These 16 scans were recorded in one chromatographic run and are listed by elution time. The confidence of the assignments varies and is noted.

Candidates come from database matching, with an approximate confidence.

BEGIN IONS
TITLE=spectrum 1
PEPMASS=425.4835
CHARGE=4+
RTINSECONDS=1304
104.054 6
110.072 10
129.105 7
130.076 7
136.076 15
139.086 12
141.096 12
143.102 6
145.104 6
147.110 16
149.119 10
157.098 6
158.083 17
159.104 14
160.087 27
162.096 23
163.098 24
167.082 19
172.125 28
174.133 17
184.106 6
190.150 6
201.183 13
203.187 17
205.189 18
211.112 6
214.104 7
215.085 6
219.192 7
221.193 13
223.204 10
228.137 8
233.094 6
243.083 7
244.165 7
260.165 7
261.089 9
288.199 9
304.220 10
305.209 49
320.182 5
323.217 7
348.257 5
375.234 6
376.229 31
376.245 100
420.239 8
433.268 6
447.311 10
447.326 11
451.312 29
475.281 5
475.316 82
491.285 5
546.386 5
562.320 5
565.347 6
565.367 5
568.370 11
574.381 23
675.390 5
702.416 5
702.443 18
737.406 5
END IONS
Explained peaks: y1 +K[iTRAQ8plex] = 451.312; y2 +N = 565.367; y4 +GD = 737.406; b1 +[iTRAQ8plex]-A = 376.245; b2 +V = 475.316; b3 +V = 574.381; b4 +Q = 702.443; a1 = 348.257; a2 = 447.326; a3 = 546.386; imm(M) = 104.054; whole tag = 305.209
Rank 1: [iTRAQ8plex]-AVVQMEGDNK[iTRAQ8plex] (prob. 0.99)
Mods: an iTRAQ 8-plex tag on the N-terminus and an iTRAQ 8-plex tag on K10 | Calculated mass: 1697.9232 Da | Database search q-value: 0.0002

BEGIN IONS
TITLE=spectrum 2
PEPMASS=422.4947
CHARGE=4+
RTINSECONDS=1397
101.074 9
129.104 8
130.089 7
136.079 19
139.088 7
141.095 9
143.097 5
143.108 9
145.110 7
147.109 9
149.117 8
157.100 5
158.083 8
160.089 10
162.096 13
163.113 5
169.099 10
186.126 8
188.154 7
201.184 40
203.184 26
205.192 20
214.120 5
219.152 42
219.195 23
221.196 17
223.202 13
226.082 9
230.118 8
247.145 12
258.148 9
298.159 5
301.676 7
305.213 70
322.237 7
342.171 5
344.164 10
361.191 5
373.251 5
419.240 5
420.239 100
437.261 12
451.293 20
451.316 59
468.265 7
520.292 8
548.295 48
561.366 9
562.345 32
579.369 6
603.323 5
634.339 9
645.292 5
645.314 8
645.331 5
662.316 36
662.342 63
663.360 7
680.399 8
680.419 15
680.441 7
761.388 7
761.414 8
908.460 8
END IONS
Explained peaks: y1 +K[iTRAQ8plex] = 451.316; y2 +Q = 579.369; y3 +T = 680.419; b1 +[iTRAQ8plex]-D = 420.239; b2 +Q = 548.295; b3 +N = 662.342; b4 +V = 761.414; y2-H2O = 561.366; y2-NH3 = 562.345; b3-NH3 = 645.314; a3 = 634.339; whole tag = 305.213
Rank 1: [iTRAQ8plex]-DQNVFVTQK[iTRAQ8plex] (prob. 0.99)
Mods: an iTRAQ 8-plex tag on the N-terminus and an iTRAQ 8-plex tag on K9 | Calculated mass: 1685.9562 Da | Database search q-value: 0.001

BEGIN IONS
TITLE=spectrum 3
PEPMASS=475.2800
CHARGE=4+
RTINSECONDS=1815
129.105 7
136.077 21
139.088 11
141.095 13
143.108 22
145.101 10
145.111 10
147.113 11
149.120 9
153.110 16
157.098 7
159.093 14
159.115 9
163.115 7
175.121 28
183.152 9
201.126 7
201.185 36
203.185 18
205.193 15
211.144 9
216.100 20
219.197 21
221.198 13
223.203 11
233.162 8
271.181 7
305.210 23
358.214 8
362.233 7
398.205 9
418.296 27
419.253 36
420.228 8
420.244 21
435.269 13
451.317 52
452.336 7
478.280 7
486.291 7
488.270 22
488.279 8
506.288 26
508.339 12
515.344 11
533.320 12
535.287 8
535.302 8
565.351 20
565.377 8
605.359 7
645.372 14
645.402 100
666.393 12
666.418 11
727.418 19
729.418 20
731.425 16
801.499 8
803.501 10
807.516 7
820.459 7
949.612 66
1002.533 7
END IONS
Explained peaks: y1 +K[iTRAQ8plex] = 451.317; y2 +G = 508.339; y3 +G = 565.351; y4 +T = 666.418; b1 +[iTRAQ8plex]-N = 419.253; b2 +S = 506.288; b3 +V = 605.359; b5 +SQ = 820.459; y12-H2O^2 = 731.425; b2-H2O = 488.279; b7-H2O = 1002.533; whole tag = 305.210
Rank 1: [iTRAQ8plex]-NSVSQISVLTGGK[iTRAQ8plex] (prob. 0.99)
Mods: an iTRAQ 8-plex tag on the N-terminus and an iTRAQ 8-plex tag on K13 | Calculated mass: 1897.1094 Da | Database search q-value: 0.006

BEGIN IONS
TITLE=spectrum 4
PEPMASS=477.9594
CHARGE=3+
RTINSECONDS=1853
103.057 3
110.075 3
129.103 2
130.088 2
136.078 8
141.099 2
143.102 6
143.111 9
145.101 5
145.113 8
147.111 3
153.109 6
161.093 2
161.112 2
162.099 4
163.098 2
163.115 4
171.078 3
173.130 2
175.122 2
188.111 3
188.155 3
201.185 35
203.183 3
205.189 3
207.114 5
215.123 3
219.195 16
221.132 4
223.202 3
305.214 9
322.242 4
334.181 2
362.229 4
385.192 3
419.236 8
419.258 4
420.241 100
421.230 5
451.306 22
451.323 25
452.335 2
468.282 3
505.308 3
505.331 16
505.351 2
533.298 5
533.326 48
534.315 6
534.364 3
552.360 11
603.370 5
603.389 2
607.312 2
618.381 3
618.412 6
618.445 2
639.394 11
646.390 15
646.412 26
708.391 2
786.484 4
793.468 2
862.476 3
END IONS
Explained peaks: y1 +K[iTRAQ8plex] = 451.323; y3 +TS = 639.394; b2 +[iTRAQ8plex]-LD = 533.326; b3 +L = 646.412; b4 +F = 793.468; a2 = 505.331; a3 = 618.412; whole tag = 305.214
Rank 1: [iTRAQ8plex]-LDLFTSK[iTRAQ8plex] (prob. 0.80)

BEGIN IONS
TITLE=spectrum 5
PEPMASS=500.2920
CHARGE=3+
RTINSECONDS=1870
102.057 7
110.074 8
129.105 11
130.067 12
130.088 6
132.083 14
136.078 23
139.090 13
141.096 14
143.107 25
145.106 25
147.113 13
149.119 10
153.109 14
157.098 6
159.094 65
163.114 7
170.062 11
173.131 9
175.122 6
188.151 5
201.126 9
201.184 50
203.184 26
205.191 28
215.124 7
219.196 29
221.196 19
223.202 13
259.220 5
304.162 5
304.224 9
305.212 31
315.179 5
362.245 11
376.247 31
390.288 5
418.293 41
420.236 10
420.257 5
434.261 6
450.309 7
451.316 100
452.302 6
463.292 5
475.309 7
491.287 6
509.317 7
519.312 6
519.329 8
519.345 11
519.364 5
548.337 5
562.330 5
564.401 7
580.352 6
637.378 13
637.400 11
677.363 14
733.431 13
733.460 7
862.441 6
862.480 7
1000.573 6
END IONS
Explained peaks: y1 +K[iTRAQ8plex] = 451.316; y2 +W = 637.400; b1 +[iTRAQ8plex]-L = 418.293; b2 +T = 519.345; b4 +VD = 733.431; b5 +E = 862.480; imm(W) = 159.094; whole tag = 305.212
Rank 1: [iTRAQ8plex]-LTVDEWK[iTRAQ8plex] (prob. 0.95)
Mods: an iTRAQ 8-plex tag on the N-terminus and an iTRAQ 8-plex tag on K7 | Calculated mass: 1497.8653 Da | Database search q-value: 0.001

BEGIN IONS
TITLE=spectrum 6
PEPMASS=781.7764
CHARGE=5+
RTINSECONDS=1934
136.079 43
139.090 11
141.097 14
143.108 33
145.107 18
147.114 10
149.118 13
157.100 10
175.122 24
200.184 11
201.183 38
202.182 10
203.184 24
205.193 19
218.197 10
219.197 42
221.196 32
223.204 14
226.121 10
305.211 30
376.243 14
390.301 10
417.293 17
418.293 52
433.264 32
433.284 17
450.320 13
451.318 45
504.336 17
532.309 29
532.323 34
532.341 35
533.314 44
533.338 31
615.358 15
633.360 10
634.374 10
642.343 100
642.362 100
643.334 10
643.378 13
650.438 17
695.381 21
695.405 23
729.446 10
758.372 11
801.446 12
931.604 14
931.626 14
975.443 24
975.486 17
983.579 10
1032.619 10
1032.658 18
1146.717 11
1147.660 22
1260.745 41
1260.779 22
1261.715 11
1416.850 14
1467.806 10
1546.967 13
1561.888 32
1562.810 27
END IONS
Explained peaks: y1 +R = 175.122; y5 = 642.362; y8 +SMD = 975.443; b1 +[iTRAQ8plex]-A = 376.243; b2 +G = 433.264; b3 +V = 532.341; b4 +Y = 695.405; a3 = 504.336
Rank 1: [iTRAQ8plex]-AGVYPEK[iTRAQ8plex]DQAENEDGVQENTFSMDPQLER (prob. 0.90)
Mods: an iTRAQ 8-plex tag on the N-terminus and an iTRAQ 8-plex tag on K7 | Calculated mass: 3903.8682 Da | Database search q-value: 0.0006

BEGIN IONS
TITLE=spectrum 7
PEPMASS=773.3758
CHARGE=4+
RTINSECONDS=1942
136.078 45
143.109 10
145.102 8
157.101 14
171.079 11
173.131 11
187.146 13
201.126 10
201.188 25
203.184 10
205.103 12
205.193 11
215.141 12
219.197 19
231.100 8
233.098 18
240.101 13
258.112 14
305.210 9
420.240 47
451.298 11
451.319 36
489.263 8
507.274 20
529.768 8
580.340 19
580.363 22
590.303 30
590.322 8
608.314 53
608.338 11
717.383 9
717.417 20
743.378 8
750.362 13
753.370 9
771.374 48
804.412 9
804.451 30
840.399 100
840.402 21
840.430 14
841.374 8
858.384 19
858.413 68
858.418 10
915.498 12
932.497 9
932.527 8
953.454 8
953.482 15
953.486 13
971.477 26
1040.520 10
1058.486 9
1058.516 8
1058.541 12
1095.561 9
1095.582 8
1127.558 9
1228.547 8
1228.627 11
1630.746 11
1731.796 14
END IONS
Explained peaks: y1 +K[iTRAQ8plex] = 451.319; y2 +E = 580.363; y3 +H = 717.417; y4 +S = 804.451; y5 +Q = 932.497; y6 +Y = 1095.582; y10^2 = 750.362; y11 +M = 1630.746; y12 +T = 1731.796; b1 +[iTRAQ8plex]-D = 420.240; b2 +S = 507.274; b3 +T = 608.314; b4 +Y = 771.374; b5 +S = 858.413; b7 +LS = 1058.541; y5-NH3 = 915.498; b2-H2O = 489.263; b3-H2O = 590.303; b4-H2O = 753.370; b5-H2O = 840.402; b6-H2O = 953.486; b7-H2O = 1040.520; b8-H2O = 1127.558; imm(Y) = 136.078; whole tag = 305.210
Rank 1: [iTRAQ8plex]-DSTYSLSSTLTMSSTEYQSHEK[iTRAQ8plex] (prob. 0.99)
Mods: an iTRAQ 8-plex tag on the N-terminus and an iTRAQ 8-plex tag on K22 | Calculated mass: 3089.4960 Da | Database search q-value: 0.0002

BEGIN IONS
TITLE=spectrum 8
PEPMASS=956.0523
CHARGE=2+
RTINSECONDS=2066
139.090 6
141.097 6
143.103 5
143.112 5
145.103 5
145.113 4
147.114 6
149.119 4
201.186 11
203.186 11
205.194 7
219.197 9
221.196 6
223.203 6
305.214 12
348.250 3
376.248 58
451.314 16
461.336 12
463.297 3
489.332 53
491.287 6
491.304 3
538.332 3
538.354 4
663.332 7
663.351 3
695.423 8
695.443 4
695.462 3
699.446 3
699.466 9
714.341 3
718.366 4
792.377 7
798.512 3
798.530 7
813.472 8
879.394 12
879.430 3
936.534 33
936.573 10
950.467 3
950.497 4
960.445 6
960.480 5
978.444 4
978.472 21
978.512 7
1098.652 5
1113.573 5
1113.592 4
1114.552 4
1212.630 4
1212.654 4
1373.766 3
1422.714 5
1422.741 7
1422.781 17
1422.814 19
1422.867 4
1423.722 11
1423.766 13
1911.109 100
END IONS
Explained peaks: y1 +K[iTRAQ8plex] = 451.314; y2 +S = 538.354; y4 +FQ = 813.472; y7 +GQD = 1113.592; y8 +V = 1212.654; y10 +PI = 1422.781; b1 +[iTRAQ8plex]-A = 376.248; b2 +L = 489.332; b4 +PI = 699.466; b5 +V = 798.530; b8 +GQD = 1098.652; b10 +FQ = 1373.766; a1 = 348.250; a2 = 461.336; precursor = 1911.109
Rank 1: [iTRAQ8plex]-ALPIVGQDFQSK[iTRAQ8plex] (prob. 0.99)
Mods: an iTRAQ 8-plex tag on the N-terminus and an iTRAQ 8-plex tag on K12 | Calculated mass: 1910.1087 Da | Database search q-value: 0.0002

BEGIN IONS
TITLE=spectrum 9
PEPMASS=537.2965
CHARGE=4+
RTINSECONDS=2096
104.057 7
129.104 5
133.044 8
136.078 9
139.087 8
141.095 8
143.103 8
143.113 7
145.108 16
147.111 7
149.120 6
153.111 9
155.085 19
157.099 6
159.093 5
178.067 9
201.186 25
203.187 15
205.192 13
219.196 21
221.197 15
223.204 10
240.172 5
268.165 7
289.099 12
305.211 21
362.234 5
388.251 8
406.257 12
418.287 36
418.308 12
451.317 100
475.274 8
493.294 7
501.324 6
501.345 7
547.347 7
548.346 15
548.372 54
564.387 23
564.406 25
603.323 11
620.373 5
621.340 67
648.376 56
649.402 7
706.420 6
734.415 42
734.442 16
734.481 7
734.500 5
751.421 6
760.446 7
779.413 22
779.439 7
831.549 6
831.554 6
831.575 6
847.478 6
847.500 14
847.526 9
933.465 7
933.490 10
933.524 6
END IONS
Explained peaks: y1 +K[iTRAQ8plex] = 451.317; y2 +P = 548.372; b1 +[iTRAQ8plex]-T = 406.257; b2 +S = 493.294; b3 +Q = 621.340; b4 +L = 734.442; b5 +L = 847.526; b2-H2O = 475.274; imm(C(cam)) = 133.044; whole tag = 305.211
Rank 1: [iTRAQ8plex]-TSQLLC[Carbamidomethyl]QATGFSPK[iTRAQ8plex] (prob. 0.99)
Mods: an iTRAQ 8-plex tag on the N-terminus, carbamidomethylation on C6 and an iTRAQ 8-plex tag on K14 | Calculated mass: 2145.1713 Da | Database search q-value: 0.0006

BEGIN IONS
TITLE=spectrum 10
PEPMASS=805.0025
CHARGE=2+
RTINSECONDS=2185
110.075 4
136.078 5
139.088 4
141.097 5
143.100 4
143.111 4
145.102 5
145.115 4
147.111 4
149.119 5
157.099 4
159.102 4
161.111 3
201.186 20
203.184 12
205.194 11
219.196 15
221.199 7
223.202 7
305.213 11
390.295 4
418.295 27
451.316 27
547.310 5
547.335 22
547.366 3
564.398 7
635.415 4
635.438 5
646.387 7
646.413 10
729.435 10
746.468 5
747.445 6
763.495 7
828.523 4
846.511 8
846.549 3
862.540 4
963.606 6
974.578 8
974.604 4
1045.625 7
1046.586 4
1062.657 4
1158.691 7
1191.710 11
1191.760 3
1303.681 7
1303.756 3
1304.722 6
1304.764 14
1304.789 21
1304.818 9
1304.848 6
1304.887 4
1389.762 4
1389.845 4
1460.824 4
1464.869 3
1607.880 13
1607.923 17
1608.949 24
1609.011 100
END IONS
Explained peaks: y1 +K[iTRAQ8plex] = 451.316; y2 +L = 564.398; y3 +A = 635.438; y4 +Q = 763.495; y6 +TV = 963.606; y7 +V = 1062.657; y8 +E = 1191.710; b1 +[iTRAQ8plex]-L = 418.295; b2 +E = 547.335; b3 +V = 646.413; b4 +T = 747.445; b5 +V = 846.511; b6 +Q = 974.578; b7 +A = 1045.625; b8 +L = 1158.691; y2-NH3 = 547.366; y4-NH3 = 746.468; b4-H2O = 729.435; b5-H2O = 828.523; a1 = 390.295; precursor = 1609.011; whole tag = 305.213
Rank 1: [iTRAQ8plex]-LEVTVQALK[iTRAQ8plex] (prob. 0.99)
Mods: an iTRAQ 8-plex tag on the N-terminus and an iTRAQ 8-plex tag on K9 | Calculated mass: 1608.0072 Da | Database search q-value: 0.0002

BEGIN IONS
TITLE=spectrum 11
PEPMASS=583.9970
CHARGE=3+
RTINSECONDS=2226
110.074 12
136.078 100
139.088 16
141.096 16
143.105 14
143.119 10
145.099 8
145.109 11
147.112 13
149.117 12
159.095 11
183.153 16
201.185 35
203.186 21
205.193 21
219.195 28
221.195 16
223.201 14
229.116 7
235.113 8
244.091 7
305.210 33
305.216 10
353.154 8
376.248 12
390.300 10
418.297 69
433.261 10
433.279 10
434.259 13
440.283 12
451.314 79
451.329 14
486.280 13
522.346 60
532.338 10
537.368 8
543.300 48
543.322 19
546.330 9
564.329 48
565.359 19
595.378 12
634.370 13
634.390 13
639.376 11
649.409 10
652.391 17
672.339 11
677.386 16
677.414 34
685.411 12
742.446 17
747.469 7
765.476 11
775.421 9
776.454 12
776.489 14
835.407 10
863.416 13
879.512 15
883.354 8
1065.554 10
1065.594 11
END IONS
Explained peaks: y1 +K[iTRAQ8plex] = 451.314; y2 +A = 522.346; y3 +Y = 685.411; y4 +G = 742.446; b1 +[iTRAQ8plex]-I = 418.297; b2 +F = 565.359; b3 +S = 652.391; b4 +L = 765.476; b5 +N = 879.512; b7 +EG = 1065.594; b3-H2O = 634.390; b4-H2O = 747.469; a1 = 390.300; a2 = 537.368; imm(Y) = 136.078; whole tag = 305.210
Rank 1: [iTRAQ8plex]-IFSLNEGYAK[iTRAQ8plex] (prob. 0.99)
Mods: an iTRAQ 8-plex tag on the N-terminus and an iTRAQ 8-plex tag on K10 | Calculated mass: 1748.9922 Da | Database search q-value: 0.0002

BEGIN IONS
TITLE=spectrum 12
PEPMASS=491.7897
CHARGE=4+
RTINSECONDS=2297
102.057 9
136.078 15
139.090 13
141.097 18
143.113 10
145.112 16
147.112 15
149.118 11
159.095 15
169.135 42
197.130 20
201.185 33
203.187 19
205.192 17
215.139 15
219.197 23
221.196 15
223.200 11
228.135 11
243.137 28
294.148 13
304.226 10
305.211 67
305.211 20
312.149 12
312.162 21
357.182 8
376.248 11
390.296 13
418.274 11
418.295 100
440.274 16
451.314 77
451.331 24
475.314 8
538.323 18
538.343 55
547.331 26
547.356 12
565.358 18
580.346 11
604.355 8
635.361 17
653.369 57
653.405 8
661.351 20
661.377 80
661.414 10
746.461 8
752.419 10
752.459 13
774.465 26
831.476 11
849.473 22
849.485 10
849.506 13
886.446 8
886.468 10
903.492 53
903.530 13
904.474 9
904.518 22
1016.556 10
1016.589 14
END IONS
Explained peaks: y1 +K[iTRAQ8plex] = 451.314; y2 +S = 538.343; y3 +D = 653.369; y4 +V = 752.459; y5 +P = 849.506; b1 +[iTRAQ8plex]-I = 418.295; b2 +E = 547.331; b3 +N = 661.377; b4 +L = 774.465; b5 +E = 903.492; b6 +L = 1016.589; y3-H2O = 635.361; y5-H2O = 831.476; b5-NH3 = 886.468; a1 = 390.296; a4 = 746.461; whole tag = 305.211
Rank 1: [iTRAQ8plex]-IENLELVPVDSK[iTRAQ8plex] (prob. 0.99)
Mods: an iTRAQ 8-plex tag on the N-terminus and an iTRAQ 8-plex tag on K12 | Calculated mass: 1963.1451 Da | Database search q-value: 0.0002

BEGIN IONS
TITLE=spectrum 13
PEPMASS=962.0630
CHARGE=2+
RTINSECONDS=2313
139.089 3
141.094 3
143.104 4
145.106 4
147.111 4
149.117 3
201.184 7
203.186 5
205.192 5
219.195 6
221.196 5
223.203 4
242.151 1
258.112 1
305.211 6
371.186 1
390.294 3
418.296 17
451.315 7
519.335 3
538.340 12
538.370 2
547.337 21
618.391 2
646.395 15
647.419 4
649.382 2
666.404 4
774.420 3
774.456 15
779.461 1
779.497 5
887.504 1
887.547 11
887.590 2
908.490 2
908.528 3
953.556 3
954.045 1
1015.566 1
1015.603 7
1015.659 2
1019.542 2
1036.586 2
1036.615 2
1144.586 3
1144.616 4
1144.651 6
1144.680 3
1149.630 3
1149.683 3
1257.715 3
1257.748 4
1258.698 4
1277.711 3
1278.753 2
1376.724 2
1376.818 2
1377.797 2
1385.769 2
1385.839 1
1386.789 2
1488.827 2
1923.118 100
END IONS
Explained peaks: y1 +K[iTRAQ8plex] = 451.315; y2 +S = 538.340; y3 +Q = 666.404; y4 +L = 779.497; y5 +E = 908.528; y6 +Q = 1036.586; y7 +L = 1149.683; y8 +Q = 1277.711; y9 +V = 1376.818; b1 +[iTRAQ8plex]-L = 418.296; b2 +E = 547.337; b3 +V = 646.395; b4 +Q = 774.456; b5 +L = 887.547; b6 +Q = 1015.603; b7 +E = 1144.651; b8 +L = 1257.748; b9 +Q = 1385.769; y3-NH3 = 649.382; y6-NH3 = 1019.542; y10-NH3 = 1488.827; a1 = 390.294; a2 = 519.335; precursor-NH3^2 = 953.556; precursor = 1923.118; whole tag = 305.211
Rank 1: [iTRAQ8plex]-LEVQLQELQSK[iTRAQ8plex] (prob. 0.99)
Mods: an iTRAQ 8-plex tag on the N-terminus and an iTRAQ 8-plex tag on K11 | Calculated mass: 1922.1298 Da | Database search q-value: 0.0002

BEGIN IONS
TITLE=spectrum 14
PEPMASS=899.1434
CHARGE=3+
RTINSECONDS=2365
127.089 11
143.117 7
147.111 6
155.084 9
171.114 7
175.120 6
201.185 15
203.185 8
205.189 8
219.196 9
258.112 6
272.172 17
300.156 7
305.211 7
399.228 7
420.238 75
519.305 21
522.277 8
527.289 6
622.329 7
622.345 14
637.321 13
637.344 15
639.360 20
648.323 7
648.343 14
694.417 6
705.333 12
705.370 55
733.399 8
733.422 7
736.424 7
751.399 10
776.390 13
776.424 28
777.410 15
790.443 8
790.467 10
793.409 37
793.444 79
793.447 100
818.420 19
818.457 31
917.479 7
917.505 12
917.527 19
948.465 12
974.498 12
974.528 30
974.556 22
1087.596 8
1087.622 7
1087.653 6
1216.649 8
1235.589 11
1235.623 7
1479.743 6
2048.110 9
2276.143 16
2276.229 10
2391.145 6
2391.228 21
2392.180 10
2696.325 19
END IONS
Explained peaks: y1 +R = 175.120; y6 = 639.360; y7 +P = 736.424; y8 +G = 793.444; y15 = 1479.743; y21 = 2048.110; y23 +VE = 2276.229; b1 +[iTRAQ8plex]-D = 420.238; b2 +V = 519.305; b3 +E = 648.343; b4 +G = 705.370; b5 +I = 818.457; b6 +V = 917.527; b7 +G = 974.556; b8 +L = 1087.622; b9 +E = 1216.649; y6-NH3 = 622.345; y8-NH3 = 776.424; y10-NH3 = 948.465; y13-NH3 = 1235.623; int. GI-CO = 143.117; int. GI = 171.114; int. EGI = 300.156; whole tag = 305.211
Rank 1: [iTRAQ8plex]-DVEGIVGLEQVSSLGDGPPGGPRR (prob. 0.99)
Mods: an iTRAQ 8-plex tag on the N-terminus | Calculated mass: 2694.4244 Da | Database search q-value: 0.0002

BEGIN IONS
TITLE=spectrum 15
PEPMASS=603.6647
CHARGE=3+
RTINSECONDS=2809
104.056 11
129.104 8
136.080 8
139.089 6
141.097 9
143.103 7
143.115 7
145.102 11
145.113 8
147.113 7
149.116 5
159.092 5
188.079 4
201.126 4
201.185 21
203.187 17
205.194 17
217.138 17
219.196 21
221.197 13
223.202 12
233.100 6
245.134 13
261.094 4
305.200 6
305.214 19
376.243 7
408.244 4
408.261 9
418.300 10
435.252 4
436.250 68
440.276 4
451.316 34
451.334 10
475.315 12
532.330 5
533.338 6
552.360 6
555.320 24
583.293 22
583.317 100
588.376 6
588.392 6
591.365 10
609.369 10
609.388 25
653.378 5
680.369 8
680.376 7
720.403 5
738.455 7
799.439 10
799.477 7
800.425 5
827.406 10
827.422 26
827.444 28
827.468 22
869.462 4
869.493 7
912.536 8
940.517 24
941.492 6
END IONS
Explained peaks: y1 +K[iTRAQ8plex] = 451.316; y2 +T = 552.360; y3 +G = 609.388; y3^2 = 305.200; y5 +ME = 869.462; b1 +[iTRAQ8plex]-M = 436.250; b2 +F = 583.317; b3 +P = 680.376; b4 +F = 827.444; b5 +I = 940.517; y3-H2O = 591.365; y4-H2O = 720.403; a1 = 408.261; a2 = 555.320; a4 = 799.439
Rank 1: [iTRAQ8plex]-MFPFIMEGTK[iTRAQ8plex] (prob. 0.99)
Mods: an iTRAQ 8-plex tag on the N-terminus and an iTRAQ 8-plex tag on K10 | Calculated mass: 1807.9826 Da | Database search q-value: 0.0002

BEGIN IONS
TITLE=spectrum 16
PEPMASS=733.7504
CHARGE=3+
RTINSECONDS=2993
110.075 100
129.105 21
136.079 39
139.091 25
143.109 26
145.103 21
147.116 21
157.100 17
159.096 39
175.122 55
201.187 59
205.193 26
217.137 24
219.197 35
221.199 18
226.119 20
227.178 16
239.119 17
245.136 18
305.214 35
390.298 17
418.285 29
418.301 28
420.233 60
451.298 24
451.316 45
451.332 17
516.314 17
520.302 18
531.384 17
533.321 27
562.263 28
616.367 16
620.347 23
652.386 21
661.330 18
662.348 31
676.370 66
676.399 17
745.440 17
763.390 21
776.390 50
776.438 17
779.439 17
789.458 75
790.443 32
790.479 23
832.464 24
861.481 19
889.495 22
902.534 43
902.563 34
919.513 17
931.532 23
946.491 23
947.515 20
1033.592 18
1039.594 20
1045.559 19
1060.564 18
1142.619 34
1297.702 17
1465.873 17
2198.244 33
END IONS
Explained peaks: y1 +R = 175.122; y6 = 676.370; y7 +I = 789.458; y8 +L = 902.534; y9 +H = 1039.594; y9^2 = 520.302; b1 +[iTRAQ8plex]-D = 420.233; b2 +L = 533.321; b4 +EN = 776.390; b5 +L = 889.495; b6 +G = 946.491; b9 +LTH = 1297.702; b8-H2O = 1142.619; b15-H2O^2 = 947.515
Rank 1: [iTRAQ8plex]-DLENLGLTHLIGSPFLR (prob. 0.99)
Mods: an iTRAQ 8-plex tag on the N-terminus | Calculated mass: 2198.2366 Da | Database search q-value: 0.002

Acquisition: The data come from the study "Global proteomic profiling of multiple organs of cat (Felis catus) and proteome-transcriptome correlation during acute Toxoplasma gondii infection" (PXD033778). The sample under study is from Felis catus. Digest: trypsin. Spectra were acquired on TripleTOF 5600.